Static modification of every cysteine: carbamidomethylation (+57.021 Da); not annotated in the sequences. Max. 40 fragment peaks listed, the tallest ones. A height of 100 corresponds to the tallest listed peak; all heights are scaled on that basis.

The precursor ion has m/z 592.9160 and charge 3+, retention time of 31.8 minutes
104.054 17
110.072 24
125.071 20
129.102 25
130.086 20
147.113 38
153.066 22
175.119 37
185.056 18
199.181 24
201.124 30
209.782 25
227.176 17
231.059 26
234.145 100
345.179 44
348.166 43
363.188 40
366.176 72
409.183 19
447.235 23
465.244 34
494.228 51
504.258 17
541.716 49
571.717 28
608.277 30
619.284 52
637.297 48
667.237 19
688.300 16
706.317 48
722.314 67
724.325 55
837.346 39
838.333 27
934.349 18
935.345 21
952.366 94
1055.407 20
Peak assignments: 104.054 Imm-M, 110.072 Imm-H, 129.102 y1-H2O, 130.086 y1-NH3, 147.113 y1, 201.124 a2, 231.059 internal-N(+0.98)D, 234.145 y2, 345.179 y3-H2O, 348.166 b3-H2O, 363.188 y3, 366.176 b3, 409.183 internal-HVGD, 447.235 b4-H2O, 465.244 b4, 494.228 y4, 504.258 b5-H2O, 608.277 y5, 619.284 b6-H2O, 637.297 b6, 706.317 b7-H2O, 722.314 y6, 724.325 b7, 837.346 y7, 934.349 y8-H2O, 935.345 y8-NH3, 952.366 y8
Assignment: EVHVGDSTN(+0.98)DNNMESK
P(correct): 0.95
Modified residues: deamidation on N9
Elemental formula: C69H109N21O32S
Share of listed intensity explained: 77%
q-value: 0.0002
Observed mass: 1775.726 Da

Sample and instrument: The sample originates from Arabidopsis thaliana. Enzymatic digestion was performed using trypsin. For these measurements the instrument was Q Exactive HF and fragmentation was done by HCD.